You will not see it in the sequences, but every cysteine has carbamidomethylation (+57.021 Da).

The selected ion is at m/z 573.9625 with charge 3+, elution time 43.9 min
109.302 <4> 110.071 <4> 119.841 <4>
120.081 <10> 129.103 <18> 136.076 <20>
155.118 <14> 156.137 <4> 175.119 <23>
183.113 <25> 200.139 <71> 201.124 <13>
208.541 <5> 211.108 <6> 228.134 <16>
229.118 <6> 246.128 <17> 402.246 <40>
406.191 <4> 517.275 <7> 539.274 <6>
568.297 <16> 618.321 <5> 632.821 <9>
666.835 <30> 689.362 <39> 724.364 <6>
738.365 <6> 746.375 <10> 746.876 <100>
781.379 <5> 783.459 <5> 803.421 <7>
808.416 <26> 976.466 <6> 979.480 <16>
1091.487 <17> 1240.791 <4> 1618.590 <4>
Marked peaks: 136.076 -> imm Y, 175.119 -> y1, 200.139 -> a2, 201.124 -> int LD-CO, 211.108 -> b2-NH3, 228.134 -> b2, 229.118 -> int LD, 402.246 -> y3, 517.275 -> y4, 568.297 -> y9²⁺, 618.321 -> y5, 632.821 -> y10²⁺, 689.362 -> y11²⁺, 724.364 -> b6-NH3, 738.365 -> y12-NH3²⁺, 746.876 -> y12²⁺, 781.379 -> y6, 803.421 -> y13²⁺, 979.480 -> y8
Candidate peptides:
1. NLDIERPTYTN(deam)LNR, 95%
Mods: deamidation on N11
Formula: C73H118N22O26
Explained intensity: 66%
Bonds covered: 11 of 13
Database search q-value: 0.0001

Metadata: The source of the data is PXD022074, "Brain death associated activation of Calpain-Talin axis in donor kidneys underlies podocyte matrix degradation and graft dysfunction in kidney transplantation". The sample under study is from Homo sapiens. Experimental condition: run type: fraction series; material: kidney cortex biopsy, pooled; fraction: gel slice 13. The peptides come from proteins digested with trypsin. Recorded on Q Exactive HF.